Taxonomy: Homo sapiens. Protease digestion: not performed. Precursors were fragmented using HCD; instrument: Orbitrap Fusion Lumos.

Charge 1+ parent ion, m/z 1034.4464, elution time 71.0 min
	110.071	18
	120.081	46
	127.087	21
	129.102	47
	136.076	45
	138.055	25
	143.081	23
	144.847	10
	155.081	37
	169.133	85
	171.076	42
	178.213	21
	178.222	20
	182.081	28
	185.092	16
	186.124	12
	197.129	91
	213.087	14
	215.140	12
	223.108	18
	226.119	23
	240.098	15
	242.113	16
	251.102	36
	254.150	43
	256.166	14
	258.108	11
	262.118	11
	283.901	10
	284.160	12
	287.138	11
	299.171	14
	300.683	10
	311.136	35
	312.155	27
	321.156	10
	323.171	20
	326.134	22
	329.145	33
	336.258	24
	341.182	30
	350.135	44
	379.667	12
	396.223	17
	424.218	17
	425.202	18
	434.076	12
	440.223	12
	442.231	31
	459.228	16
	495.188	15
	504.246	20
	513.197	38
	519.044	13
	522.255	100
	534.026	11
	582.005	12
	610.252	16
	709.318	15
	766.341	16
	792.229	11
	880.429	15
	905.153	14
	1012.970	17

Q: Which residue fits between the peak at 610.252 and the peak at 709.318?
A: gap=99.066; residue=valine (V); residue mass=99.068

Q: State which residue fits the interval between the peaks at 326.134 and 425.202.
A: A difference of 99.068 is observed; it matches valine (V), residue mass 99.068.

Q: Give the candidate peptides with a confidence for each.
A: YSFDPVGSY
Certainty: firm, 99%
Competing matches: n/a

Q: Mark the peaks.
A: y5 522.26, immonium F 120.08, immonium Y 136.08, int(SFD) 350.14, int(PVG) 254.15, b4 513.20, b2 251.10, int(PVGS) 341.18, y1 182.08, int(DPV) 312.16, y3 326.13, y5-H2O 504.25, y4 425.20, a2 223.11, b7 766.34, b5 610.25, b4-H2O 495.19, b6 709.32

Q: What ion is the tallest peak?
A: m/z 522.255 represents y5, namely the last 5 residues (PVGSY), charge 1+.